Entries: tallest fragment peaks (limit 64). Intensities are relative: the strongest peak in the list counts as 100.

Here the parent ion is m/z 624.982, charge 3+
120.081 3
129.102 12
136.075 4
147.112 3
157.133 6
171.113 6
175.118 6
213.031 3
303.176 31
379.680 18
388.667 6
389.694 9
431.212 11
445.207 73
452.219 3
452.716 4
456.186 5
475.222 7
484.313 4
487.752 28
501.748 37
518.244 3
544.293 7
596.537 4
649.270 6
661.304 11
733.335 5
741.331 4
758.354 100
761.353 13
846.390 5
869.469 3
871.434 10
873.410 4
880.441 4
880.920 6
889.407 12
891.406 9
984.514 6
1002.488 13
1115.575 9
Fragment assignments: {"y1": 175.118, "y2": 303.176, "y4": 475.222, "y5": 661.304, "y6": 758.354, "y6^2+": 379.680, "y7": 871.434, "y8": 984.514, "b2": 171.113, "b7": 761.353, "b8": 889.407, "b8^2+": 445.207, "b9": 1002.488, "b9^2+": 501.748, "b10": 1115.575, "y6-17": 741.331, "internal PWGD": 456.186}
Top hit: IGVC(+57.02)HGHQIIPWGDQR (secure)
Calculated monoisotopic mass: 1871.9213 Da
Backbone bonds with an ion: 9 of 15
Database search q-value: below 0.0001
Source protein: Vacuolar protein sorting-associated protein 29 (vps-29, Q86D99)
Species: Caenorhabditis elegans
Residues the ladder does not order: I1-G2, V3-H7, G13-D14

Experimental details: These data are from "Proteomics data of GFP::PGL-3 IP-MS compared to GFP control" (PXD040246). The sample analysed here came from Caenorhabditis elegans. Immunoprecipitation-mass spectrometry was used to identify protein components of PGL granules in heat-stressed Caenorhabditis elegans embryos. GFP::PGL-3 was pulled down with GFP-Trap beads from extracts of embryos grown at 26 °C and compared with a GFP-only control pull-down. Conditions of this sample: material: embryos; treatment: heat stress (26 °C); extract: GFP-Trap immunoprecipitation. The protease here was trypsin. Recorded with HCD fragmentation (instrument: Orbitrap Exploris 480).